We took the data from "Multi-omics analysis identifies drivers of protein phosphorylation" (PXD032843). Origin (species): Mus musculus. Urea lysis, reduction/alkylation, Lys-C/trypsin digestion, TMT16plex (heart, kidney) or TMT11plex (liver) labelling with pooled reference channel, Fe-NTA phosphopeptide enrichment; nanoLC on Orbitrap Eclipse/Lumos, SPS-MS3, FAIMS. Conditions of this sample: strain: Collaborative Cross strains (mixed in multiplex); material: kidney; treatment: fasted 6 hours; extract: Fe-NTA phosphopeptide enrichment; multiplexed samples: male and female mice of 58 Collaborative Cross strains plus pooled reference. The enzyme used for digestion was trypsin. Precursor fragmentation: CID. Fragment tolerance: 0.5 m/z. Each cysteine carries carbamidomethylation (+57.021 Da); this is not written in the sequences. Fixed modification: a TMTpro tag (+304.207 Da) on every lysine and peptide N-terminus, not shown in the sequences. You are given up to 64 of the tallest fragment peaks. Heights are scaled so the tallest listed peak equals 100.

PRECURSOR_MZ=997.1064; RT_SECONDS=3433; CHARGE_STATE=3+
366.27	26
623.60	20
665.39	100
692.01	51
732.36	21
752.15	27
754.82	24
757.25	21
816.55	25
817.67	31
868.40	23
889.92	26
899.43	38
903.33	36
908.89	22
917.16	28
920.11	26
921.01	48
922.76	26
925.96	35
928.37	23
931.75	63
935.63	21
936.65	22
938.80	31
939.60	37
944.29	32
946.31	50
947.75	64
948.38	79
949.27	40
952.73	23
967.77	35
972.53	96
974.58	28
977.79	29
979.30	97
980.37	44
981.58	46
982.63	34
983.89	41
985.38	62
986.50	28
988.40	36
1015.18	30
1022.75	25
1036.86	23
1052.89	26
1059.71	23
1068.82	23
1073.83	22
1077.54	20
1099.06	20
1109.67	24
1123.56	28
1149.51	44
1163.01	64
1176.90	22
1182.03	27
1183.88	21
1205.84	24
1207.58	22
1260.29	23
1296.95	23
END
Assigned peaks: y3 +GDK = 623.60, y7 = 1149.51, y10++ +LDM = 754.82, y13++ +NEV = 925.96, y17++ = 1163.01, b3 +M[+15.9949]NV = 665.39, b13++ = 921.01, b17++ = 1183.88, b6-H2O = 974.58, b10-H2O++ = 732.36
Putative peptide: M[+15.9949]NVPETM[+15.9949]NEVLDMS[+79.9663]DDEGDK [85%]; M[+15.9949]NVPETMNEVLDM[+15.9949]S[+79.9663]DDEGDK [5%]
The fragments leave the site open.
Chemical formula: C106[13C]14H196N25[15N]4O50PS3; Theoretical neutral mass: 2988.2937 Da; Mass error: +1.2 ppm; Explained intensity: 18%; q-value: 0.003; From protein: Ankyrin 3, epithelial (Ank3, G5E8K2); Order taken from the database: M1-V3, P4-M7, N8-V10, L11-M13, S14-E17, G18-K20